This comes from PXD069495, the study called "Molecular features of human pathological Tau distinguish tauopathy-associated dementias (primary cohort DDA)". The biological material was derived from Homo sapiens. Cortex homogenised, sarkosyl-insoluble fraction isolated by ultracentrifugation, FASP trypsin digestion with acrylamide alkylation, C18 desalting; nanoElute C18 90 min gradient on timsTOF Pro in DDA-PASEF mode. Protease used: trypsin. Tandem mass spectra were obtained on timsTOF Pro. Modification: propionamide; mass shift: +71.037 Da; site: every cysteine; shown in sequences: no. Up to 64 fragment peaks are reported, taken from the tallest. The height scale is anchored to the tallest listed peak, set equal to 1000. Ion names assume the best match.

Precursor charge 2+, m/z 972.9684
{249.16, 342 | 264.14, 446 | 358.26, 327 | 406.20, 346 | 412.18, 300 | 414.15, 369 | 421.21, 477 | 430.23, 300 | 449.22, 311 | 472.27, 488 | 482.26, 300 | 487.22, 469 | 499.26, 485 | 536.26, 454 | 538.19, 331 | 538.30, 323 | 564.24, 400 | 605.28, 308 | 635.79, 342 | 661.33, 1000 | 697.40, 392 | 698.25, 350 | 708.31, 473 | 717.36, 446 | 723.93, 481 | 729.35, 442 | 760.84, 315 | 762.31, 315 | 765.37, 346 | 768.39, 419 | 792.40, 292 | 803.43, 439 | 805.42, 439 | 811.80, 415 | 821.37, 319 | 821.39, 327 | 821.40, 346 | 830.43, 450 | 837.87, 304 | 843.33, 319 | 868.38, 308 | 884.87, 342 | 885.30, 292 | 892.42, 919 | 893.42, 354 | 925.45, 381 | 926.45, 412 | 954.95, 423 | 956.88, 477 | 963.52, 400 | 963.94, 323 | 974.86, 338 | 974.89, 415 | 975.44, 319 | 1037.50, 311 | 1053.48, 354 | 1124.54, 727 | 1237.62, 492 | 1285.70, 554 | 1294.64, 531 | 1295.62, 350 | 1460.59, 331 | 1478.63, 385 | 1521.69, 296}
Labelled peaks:
y8 925.45
y9 +Q 1053.48
y10 +A 1124.54
y11 +L 1237.62
y12 +G 1294.64
b7 708.31
b8 +L 821.39
b9 +A 892.42
prec-H2O(2+) 963.94
y8 M+1 926.45
Leading candidate: GDLYMAGLAQGM[Oxidation]YSNLPK
Probability correct: 90%
Calculated monoisotopic mass: 1943.9121 Da; Explained intensity: 19%; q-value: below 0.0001; Observed mass: 1943.922 Da; Order not shown by the fragments: G1-A6, G11-K18